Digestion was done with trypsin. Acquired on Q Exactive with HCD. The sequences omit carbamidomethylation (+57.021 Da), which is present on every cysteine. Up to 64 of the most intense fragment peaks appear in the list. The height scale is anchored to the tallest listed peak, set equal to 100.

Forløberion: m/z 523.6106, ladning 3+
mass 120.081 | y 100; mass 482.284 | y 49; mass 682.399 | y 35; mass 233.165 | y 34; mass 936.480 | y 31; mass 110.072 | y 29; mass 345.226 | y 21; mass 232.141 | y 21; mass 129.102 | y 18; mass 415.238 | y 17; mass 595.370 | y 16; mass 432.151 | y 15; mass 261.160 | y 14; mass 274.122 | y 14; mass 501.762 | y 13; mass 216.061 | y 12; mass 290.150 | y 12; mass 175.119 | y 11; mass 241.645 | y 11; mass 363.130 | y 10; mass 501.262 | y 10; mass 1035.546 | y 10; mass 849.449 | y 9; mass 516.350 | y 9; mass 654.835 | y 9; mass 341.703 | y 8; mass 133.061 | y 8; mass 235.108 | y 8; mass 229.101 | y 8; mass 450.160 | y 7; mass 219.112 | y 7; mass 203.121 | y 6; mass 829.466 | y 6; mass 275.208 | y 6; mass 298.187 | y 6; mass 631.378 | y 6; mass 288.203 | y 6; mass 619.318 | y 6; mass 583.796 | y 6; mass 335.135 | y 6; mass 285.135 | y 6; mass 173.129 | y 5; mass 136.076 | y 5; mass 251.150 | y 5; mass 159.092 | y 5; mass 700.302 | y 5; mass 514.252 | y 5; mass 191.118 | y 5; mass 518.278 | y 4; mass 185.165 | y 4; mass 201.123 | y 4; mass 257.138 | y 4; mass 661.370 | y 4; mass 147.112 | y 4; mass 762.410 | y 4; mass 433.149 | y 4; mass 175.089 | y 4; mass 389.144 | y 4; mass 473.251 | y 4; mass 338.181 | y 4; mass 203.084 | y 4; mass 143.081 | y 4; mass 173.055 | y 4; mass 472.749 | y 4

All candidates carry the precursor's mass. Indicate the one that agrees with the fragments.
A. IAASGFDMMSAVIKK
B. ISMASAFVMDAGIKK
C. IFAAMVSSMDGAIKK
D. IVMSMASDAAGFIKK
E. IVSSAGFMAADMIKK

C, IFAAMVSSMDGAIKK. b and y ions matched to peaks: 2 for A, 6 for B, 13 for C, 2 for D and 2 for E.

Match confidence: secure, 99%
Labelled peaks: 120.081 is imm. F | 233.165 is a2 | 936.480 is y9 | 129.102 is y1-H2O | 261.160 is b2 | 274.122 is internal AAM | 290.150 is internal FAA | 1035.546 is y10 | 849.449 is y8 | 516.350 is y5 | 654.835 is y13++ | 275.208 is y2 | 631.378 is y6 | 619.318 is y12++ | 583.796 is y11++ | 518.278 is y10++ | 147.112 is y1 | 762.410 is y7